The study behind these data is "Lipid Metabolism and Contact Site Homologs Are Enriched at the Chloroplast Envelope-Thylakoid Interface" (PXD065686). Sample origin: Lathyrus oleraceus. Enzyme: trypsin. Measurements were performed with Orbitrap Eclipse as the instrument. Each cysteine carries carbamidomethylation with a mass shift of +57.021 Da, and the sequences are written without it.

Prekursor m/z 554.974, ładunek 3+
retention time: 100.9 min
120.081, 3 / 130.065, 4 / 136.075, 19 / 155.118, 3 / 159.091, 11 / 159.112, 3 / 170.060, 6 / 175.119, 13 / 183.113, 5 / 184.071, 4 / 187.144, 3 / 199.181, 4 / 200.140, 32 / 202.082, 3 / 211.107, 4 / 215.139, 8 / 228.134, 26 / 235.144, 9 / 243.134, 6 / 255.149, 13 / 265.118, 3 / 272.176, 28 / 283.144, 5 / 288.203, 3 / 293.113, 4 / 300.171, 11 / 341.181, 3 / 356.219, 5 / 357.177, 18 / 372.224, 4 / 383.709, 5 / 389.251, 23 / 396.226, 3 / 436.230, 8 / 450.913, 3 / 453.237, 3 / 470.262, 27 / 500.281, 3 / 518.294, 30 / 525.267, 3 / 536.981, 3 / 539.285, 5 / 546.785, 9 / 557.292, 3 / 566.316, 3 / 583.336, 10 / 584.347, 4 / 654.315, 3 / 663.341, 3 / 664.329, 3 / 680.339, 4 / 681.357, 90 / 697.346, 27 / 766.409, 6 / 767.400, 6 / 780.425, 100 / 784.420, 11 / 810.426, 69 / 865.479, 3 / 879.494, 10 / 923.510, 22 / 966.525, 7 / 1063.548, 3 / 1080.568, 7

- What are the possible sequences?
  NLELINSVVYETLR
Confidence: 0.99

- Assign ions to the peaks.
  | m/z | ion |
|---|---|
| 136.08 | Imm-Y |
| 175.12 | y1 |
| 184.07 | int. NS-H2O |
| 187.14 | int. TL-CO |
| 200.14 | a2 |
| 202.08 | int. NS |
| 211.11 | b2-NH3 |
| 215.14 | int. TL |
| 228.13 | b2 |
| 243.13 | int. LE |
| 265.12 | int. YE-CO |
| 288.20 | y2 |
| 293.11 | int. YE |
| 341.18 | y5^2+ |
| 356.22 | int. LEL |
| 357.18 | b3 |
| 372.22 | y3-NH3 |
| 389.25 | y3 |
| 453.24 | b4-NH3 |
| 470.26 | b4 |
| 500.28 | y4-H2O |
| 518.29 | y4 |
| 566.32 | b5-NH3 |
| 663.34 | y5-H2O |
| 664.33 | y5-NH3 |
| 681.36 | y5 |
| 766.41 | b7-H2O |
| 767.40 | b7-NH3 |
| 780.43 | y6 |
| 784.42 | b7 |
| 865.48 | b8-H2O |
| 879.49 | y7 |
| 966.53 | y8 |
| 1063.55 | y9-NH3 |
| 1080.57 | y9 |
Another precursor seems to contribute: WLLNFGGFR [z=2] - b2 300.17, y4 436.23, y6 697.35, y7 810.43, y8 923.51